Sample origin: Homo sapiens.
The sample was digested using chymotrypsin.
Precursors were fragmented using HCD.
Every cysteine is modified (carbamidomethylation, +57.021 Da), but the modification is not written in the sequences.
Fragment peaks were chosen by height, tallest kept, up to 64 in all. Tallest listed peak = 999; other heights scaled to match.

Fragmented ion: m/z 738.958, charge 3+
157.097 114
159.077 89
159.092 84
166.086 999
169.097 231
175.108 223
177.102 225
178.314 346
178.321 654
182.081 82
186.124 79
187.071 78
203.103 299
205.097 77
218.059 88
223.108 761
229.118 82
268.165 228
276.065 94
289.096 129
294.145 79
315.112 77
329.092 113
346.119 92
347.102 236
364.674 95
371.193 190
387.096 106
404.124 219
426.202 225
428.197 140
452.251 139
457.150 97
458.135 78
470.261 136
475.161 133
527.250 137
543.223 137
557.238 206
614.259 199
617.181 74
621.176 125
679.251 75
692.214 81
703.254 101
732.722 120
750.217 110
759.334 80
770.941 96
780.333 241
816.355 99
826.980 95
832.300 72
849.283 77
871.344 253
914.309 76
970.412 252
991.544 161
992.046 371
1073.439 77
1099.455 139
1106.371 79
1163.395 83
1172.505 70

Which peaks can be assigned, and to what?
y1 +F: 166.086
y2 +G: 223.108
y3 +A: 294.145
y8: 914.309
b2 +TT: 203.103
b4 +PA: 371.193
b5 +V: 470.261
b7 +CE: 759.334
b8 +G: 816.355
b10 +PC: 1073.439
b11 +V: 1172.505
y2-H2O: 205.097
y6-H2O: 679.251
b5-H2O: 452.251
a2: 175.108
internal PAV: 268.165
internal GPC: 315.112
internal CEG-H2O: 329.092
internal GCQ: 346.119
internal CEG: 347.102
internal QCD: 404.124
internal PAVC: 428.197
internal EGCQ: 475.161
internal PCVEG: 543.223
internal PAVCE: 557.238
internal PAVCEG: 614.259
internal PCVEGC: 703.254

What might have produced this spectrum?
TTPAVCEGPCVEGCQCDAGF [confident]

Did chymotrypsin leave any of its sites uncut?
None present.

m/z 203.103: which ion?
m/z 203.103 represents b2, namely the first 2 residues (TT), charge 1+.

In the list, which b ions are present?
b2, b4, b5, b7, b8, b10 and b11.